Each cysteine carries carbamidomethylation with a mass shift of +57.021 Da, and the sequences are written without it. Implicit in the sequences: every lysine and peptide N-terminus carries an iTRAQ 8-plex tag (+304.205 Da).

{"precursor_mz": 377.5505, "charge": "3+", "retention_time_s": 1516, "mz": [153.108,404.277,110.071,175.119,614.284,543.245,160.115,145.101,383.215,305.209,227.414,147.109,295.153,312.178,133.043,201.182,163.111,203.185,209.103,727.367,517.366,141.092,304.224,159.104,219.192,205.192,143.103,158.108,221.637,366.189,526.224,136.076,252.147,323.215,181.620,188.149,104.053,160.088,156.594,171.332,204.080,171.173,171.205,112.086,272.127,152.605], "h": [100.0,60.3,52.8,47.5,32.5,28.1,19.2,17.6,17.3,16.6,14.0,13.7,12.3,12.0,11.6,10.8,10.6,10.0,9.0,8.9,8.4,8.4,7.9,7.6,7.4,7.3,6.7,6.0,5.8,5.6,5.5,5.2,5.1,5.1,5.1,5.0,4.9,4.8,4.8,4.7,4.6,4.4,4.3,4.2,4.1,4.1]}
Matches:
  VLACAHR (0.99)
Modified residues: only the fixed ones
Molecular formula: C41[13C]7H83N16[15N]O12S
Precursor error: -3.2 ppm
Intensity explained: 50%
Backbone bonds with an ion: 6 of 6
Observed mass: 1129.630 Da
Order taken from the database: none
Annotated peaks:
110.071: imm. H
112.086: imm. R-NH3
133.043: imm. C(cam)
156.594: y2++
175.119: y1
209.103: int. AH
272.127: y4++
295.153: y2-NH3
312.178: y2
366.189: y3-NH3
383.215: y3
404.277: b1
517.366: b2
526.224: y4-NH3
543.245: y4
614.284: y5
727.367: y6

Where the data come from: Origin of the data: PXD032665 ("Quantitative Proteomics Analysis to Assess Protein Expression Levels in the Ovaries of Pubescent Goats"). Material from Capra hircus was analysed. The sample: strain: Anhui white goat; material: ovary; itraq mix: prepubertal and pubertal ovaries. Peptides were generated by digestion with trypsin. Run on Q Exactive HF.